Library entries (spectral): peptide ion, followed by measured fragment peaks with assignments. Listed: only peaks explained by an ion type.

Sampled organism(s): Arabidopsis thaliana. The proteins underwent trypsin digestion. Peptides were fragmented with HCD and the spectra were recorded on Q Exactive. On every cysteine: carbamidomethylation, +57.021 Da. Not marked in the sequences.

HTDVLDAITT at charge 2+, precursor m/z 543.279
110.072 32 H immonium
120.066 34 y1
203.103 52 y2-H2O
221.114 60 y2
453.211 24 b4
548.283 20 b5-H2O
566.294 18 b5
663.311 19 b6-H2O
681.322 67 b6
724.368 20 a7
734.350 28 b7-H2O
752.359 100 b7
865.439 23 b8
Assignment confidence: secure